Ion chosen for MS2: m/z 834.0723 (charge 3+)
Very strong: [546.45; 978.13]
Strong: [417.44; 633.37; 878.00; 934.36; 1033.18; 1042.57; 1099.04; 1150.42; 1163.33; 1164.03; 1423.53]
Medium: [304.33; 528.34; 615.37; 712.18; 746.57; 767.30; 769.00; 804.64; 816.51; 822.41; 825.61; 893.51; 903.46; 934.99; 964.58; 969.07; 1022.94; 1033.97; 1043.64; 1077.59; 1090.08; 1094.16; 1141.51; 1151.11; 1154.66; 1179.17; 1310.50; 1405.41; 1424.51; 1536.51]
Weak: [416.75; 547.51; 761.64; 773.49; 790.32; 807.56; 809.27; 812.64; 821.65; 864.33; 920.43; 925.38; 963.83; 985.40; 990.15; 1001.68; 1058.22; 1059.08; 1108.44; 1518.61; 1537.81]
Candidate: TVLADDSAGDYAMILAM(ox)LSELER, 99%
Modified residues: oxidation on M17
Molecular formula: C106H174N26O39S2
Calculated mass: 2499.1873 Da
Precursor mass error: +3.1 ppm
Bond coverage: 14 of 22
Order not shown by the fragments: T1-V2, A4-A8, G9-Y11, A12-M13
Peak identities: [(304.33, "y2"), (417.44, "y3"), (528.34, "y4-18"), (546.45, "y4"), (547.51, "y4 isotope"), (633.37, "y5"), (746.57, "y6"), (769.00, "b15(2+)"), (773.49, "b8"), (804.64, "b16(2+)"), (878.00, "b17(2+)"), (893.51, "y7"), (934.36, "b18(2+)"), (964.58, "y8"), (969.07, "b19-18(2+)"), (978.13, "b19(2+)"), (1042.57, "b20(2+)"), (1077.59, "y9"), (1090.08, "b21-18(2+)"), (1094.16, "y20(2+)"), (1099.04, "b21(2+)"), (1108.44, "b11"), (1150.42, "y21(2+)"), (1154.66, "b22-18(2+)"), (1164.03, "b22(2+)"), (1310.50, "b13"), (1423.53, "b14"), (1424.51, "b14 isotope")]

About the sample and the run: The study covers Bathymodiolus thermophilus and Bathymodiolus azoricus. Experimental condition: material: gill tissue. Digestion: trypsin. The fragment scans are low resolution (about ±0.5 m/z).